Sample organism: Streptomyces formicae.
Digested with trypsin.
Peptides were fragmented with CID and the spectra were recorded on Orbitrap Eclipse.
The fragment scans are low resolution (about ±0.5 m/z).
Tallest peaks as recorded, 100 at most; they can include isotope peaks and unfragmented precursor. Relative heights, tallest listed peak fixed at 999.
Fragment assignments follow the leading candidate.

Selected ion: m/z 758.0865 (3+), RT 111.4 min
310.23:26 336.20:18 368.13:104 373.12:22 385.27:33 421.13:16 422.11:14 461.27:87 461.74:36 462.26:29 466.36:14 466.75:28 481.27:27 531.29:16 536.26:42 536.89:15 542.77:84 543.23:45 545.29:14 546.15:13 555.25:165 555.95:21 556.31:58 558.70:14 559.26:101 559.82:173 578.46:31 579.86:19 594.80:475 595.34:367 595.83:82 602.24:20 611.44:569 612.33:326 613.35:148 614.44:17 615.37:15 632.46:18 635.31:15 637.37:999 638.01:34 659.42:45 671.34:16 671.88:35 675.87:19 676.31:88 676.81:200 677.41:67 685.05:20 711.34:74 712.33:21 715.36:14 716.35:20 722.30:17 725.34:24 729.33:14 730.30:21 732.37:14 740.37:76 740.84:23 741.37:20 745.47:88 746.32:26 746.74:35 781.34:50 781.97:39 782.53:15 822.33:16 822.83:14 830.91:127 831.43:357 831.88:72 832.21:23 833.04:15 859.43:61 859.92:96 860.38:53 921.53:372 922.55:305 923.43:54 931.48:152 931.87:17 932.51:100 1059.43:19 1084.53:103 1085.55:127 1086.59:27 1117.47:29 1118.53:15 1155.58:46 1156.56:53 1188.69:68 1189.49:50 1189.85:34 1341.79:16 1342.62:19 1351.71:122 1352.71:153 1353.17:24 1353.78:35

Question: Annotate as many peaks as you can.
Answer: 594.80 [b7^2]; 921.53 [y9]; 831.43 [b11^2]; 612.33 [y6]; 676.81 [b8^2]; 555.25 [y5]; 931.48 [b5]; 613.35 [y6 isotope]; 1351.71 [b8]; 1084.53 [y10]; 559.26 [b6^2]; 859.92 [b12^2]; 745.47 [b4]; 461.27 [y9^2]; 542.77 [y10^2]; 711.34 [y7]; 1188.69 [b7]; 1155.58 [y11]; 578.46 [y11^2]; 1117.47 [b6]; 746.32 [b4 isotope]; 712.33 [y7 isotope]; 1118.53 [b6 isotope]

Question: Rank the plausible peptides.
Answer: (tmtpro)-LDVLWWAYPLVGPGPER (99%)

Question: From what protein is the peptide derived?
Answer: PAS domain-containing protein (KY5_6797, A0A291QK52), residues 112 to 128.

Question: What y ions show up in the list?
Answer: y5, y6, y7, y9, y10 and y11.

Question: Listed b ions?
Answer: b4, b5, b6, b7, b8, b11 and b12.

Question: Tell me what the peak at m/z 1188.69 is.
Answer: The peak at m/z 1188.69 belongs to b7, i.e. the first 7 residues (LDVLWWA), charge 1+.